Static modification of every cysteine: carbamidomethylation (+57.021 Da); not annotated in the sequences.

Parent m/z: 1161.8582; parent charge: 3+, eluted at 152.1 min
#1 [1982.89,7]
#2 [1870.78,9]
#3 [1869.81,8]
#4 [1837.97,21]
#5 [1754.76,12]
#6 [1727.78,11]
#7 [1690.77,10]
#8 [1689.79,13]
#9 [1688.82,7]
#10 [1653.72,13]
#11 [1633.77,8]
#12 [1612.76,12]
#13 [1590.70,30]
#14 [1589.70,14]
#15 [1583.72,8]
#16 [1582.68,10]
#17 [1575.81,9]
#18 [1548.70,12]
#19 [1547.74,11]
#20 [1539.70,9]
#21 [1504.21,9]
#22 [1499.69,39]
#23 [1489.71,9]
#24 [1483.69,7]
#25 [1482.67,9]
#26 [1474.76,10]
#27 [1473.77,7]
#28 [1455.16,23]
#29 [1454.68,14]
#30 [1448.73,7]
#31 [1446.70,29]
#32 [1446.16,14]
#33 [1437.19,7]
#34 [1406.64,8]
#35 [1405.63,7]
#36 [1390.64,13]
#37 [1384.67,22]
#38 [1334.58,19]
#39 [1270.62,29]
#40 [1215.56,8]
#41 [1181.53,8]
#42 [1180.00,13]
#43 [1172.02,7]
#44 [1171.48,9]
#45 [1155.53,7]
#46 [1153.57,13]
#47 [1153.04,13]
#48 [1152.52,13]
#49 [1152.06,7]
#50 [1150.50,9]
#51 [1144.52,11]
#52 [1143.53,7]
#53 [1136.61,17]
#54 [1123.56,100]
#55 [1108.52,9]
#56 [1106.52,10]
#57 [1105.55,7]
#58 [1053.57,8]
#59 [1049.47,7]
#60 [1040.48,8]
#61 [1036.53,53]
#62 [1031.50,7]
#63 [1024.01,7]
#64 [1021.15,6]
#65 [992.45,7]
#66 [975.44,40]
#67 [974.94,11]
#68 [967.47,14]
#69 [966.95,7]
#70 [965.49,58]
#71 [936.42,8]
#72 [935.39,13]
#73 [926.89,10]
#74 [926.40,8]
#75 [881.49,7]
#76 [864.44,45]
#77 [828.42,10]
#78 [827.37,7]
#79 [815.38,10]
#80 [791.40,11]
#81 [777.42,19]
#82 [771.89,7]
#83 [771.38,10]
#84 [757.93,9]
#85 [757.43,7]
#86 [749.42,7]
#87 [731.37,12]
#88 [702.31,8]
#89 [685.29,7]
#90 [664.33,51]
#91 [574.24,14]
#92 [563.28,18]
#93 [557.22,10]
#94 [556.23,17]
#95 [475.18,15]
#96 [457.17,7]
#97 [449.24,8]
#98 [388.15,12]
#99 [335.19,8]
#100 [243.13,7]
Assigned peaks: y3+ (335.19) | y4+ (449.24) | y5+ (563.28) | y6+ (664.33) | y7+ (777.42) | y8+ (864.44) | y9+ (965.49) | y10+ (1036.53) | y11+ (1123.56) | y12+ (1270.62) | y13+ (1384.67) | y14+ (1499.69) | y15+ (1612.76) | y16+ (1727.78) | y28++ (1548.70) | b4+ (388.15) | b5+ (475.18) | b6+ (574.24) | b7+ (702.31) | b8+ (815.38) | b11+ (1215.56) | b17++ (936.42) | y11-H2O+ (1105.55) | y11-NH3+ (1106.52) | y14-NH3+ (1482.67) | y20-H2O++ (1049.47) | y28-H2O++ (1539.70) | b5-H2O+ (457.17) | b6-H2O+ (556.23) | b6-NH3+ (557.22) | b7-NH3+ (685.29) | b9-H2O+ (926.40) | b21-H2O++ (1172.02) | int. LE (243.13)
Sequence: DTGNSVQLEDRH[+15.9949]TDATDIDNFSATSITNNSTK
Match confidence: 0.65

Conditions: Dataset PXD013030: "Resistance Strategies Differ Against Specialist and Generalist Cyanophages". The sample: organism: Synechococcus; treatment: cyanophage infection. The protease here was trypsin. Fragmentation: HCD; instrument: Q Exactive.